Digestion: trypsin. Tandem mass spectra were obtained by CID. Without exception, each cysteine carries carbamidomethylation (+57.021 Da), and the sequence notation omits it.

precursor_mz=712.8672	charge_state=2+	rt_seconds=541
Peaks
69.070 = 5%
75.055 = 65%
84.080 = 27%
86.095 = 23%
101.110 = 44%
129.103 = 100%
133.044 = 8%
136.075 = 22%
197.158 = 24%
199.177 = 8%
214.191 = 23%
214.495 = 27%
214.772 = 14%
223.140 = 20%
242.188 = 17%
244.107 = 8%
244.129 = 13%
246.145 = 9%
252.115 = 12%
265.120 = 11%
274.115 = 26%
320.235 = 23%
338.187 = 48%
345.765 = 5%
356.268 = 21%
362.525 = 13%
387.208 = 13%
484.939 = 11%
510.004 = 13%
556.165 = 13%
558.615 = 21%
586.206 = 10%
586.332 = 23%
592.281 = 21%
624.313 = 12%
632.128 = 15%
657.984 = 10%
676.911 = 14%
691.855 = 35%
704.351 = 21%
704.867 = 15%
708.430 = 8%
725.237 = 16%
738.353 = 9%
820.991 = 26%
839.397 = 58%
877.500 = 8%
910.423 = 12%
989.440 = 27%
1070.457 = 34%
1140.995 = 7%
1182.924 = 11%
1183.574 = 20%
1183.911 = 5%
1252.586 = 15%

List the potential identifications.
KLICATNGQTYR [firm]

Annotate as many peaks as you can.
338.187 → y2
624.313 → y5
738.353 → y6
839.397 → y7
910.423 → y8
1070.457 → y9
1183.574 → y10
592.281 → y10++
242.188 → b2
586.332 → b5
214.191 → a2
704.351 → parent-NH3++
387.208 → LIC internal
84.080 → K-NH3 immonium
86.095 → L/I immonium
133.044 → C(cam) immonium
136.075 → Y immonium

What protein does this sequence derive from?
Kazal-like domain-containing protein (LOC102149479, A0A9L0S0X5), residues 50 to 61.

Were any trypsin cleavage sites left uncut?
1 in total, after K1.